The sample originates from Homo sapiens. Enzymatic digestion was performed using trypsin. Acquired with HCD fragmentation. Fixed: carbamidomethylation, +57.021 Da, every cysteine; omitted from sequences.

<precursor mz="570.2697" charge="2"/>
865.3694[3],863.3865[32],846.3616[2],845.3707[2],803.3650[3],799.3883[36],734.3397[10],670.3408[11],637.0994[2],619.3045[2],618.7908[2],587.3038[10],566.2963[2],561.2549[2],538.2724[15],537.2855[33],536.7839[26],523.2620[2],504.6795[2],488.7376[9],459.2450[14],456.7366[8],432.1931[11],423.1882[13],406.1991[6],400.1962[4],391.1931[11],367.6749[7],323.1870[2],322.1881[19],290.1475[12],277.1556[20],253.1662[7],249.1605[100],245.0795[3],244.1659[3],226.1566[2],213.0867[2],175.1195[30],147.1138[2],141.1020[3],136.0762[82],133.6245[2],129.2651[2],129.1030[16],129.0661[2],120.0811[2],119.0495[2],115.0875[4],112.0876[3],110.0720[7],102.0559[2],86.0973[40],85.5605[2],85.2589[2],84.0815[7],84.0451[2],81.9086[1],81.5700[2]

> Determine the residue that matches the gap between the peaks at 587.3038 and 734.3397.
With a residue mass of 147.0354, methionine (M) with oxidation matches the gap of 147.0359.

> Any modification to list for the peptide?
Yes. Modification(s): oxidation on M4.

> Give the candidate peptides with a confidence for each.
YIEM(+15.99)QHFR (confidence 99%)

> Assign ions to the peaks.
84.05 (imm(E-H2O)) | 86.10 (imm(L/I)) | 102.06 (imm(E)) | 110.07 (imm(H)) | 112.09 (imm(R-NH3)) | 120.08 (imm(F)) | 136.08 (imm(Y)) | 175.12 (y1) | 249.16 (a2) | 277.16 (b2) | 322.19 (y2) | 367.67 (y5++) | 400.20 (y6-CH4SO++) | 406.20 (b3) | 423.19 (y6-H2O++) | 432.19 (y6++) | 456.74 (y7-CH4SO++) | 459.25 (y3) | 488.74 (y7++) | 538.27 (prec-CH4SO++) | 587.30 (y4) | 670.34 (y5-CH4SO) | 734.34 (y5) | 799.39 (y6-CH4SO) | 845.37 (y6-H2O) | 846.36 (y6-NH3) | 863.39 (y6)

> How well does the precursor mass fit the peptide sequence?
Computed m/z 570.2688, giving +1.7 ppm error.

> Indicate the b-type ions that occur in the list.
b2 and b3.